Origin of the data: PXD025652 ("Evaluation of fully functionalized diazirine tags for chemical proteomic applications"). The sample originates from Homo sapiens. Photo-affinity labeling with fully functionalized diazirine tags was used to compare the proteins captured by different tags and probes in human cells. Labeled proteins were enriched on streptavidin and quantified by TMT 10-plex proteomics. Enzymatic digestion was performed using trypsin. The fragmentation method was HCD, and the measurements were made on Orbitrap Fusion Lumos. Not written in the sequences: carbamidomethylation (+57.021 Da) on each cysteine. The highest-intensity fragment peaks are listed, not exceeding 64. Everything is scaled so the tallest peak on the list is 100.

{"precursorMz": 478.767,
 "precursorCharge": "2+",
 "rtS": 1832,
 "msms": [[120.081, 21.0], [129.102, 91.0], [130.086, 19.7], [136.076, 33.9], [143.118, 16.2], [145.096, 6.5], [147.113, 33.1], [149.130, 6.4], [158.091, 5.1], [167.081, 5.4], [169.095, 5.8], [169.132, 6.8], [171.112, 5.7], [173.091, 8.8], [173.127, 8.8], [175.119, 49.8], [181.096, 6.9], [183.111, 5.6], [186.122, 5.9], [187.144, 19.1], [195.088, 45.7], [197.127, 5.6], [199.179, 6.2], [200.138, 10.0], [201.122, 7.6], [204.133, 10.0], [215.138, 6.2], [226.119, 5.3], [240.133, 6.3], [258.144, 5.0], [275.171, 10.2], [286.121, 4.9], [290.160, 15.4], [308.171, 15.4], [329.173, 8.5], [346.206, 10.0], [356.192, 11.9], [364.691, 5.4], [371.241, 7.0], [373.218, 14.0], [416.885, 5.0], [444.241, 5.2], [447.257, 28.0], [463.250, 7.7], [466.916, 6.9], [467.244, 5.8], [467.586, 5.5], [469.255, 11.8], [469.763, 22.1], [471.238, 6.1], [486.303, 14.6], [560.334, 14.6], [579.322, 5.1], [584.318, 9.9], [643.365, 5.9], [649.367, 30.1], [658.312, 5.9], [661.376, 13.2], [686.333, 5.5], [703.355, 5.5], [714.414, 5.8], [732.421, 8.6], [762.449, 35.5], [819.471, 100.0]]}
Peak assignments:
175.12 y1 +R
373.22 y3 +PT
486.30 y4 +L
649.37 y5 +Y
762.45 y6 +L
819.47 y7 +G
195.09 b2 +HG
308.17 b3 +L
471.24 b4 +Y
584.32 b5 +L
158.09 y1-NH3
356.19 y3-NH3
290.16 b3-H2O
469.76 precursor-H2O^2
143.12 GL-CO internal
171.11 GL internal
136.08 Imm-Y
Leading candidate: HGLYLPTR (0.99)
Modifications: none; Monoisotopic mass: 955.5240 Da; Backbone bonds with an ion: 6 of 7; Protein: Fatty acid synthase (FASN, P49327); Position in protein: 1044-1051; Organism: Homo sapiens; Observed mass: 955.519 Da
Looks chimeric with: QMKSEVATLTAAGK/3 at m/z 478.93, with y1 147.11, y2 204.13, y3 275.17, y4 346.21, y5 447.26, y8 732.42